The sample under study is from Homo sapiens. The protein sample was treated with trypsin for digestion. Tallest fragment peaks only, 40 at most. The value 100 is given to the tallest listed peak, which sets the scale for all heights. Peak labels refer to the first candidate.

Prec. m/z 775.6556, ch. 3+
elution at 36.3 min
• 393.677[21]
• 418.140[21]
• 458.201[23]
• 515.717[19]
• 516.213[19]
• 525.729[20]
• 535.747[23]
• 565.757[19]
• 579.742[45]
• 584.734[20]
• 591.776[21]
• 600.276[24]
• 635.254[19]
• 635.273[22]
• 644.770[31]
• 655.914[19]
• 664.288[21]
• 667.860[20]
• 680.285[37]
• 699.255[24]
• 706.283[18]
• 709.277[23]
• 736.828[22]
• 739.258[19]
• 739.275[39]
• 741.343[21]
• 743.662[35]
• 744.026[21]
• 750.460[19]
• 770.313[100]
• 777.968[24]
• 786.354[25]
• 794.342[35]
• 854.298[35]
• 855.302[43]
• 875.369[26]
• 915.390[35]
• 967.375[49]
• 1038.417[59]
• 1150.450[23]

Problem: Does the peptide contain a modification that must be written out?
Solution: Reportable modification: yes; phosphorylation on Y15.

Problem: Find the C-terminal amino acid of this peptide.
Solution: K (lysine).

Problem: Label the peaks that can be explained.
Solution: 739.275: y5, 854.298: y6, 967.375: y7, 1038.417: y8, 770.313: y12++, 600.276: b6, 786.354: b7, 393.677: b7++, 915.390: b8, 458.201: b8++, 515.717: b9++, 579.742: b10++, 1150.450: y9-NH3, 635.254: b11-H2O++

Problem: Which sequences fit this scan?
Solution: GRAEGEWEDQEALDY[+79.9663]FSDK
Match probability: 95%

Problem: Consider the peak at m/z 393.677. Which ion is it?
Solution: For m/z 393.677, the assignment is b7++: the first 7 residues (GRAEGEW), charge 2+.

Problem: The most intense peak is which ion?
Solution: m/z 770.313: y12++, the last 12 residues (EDQEALDYFSDK), charge 2+.

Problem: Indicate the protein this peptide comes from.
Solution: Bcl-2-associated transcription factor 1 (BCLAF1, Q9NYF8), residues 369 to 387.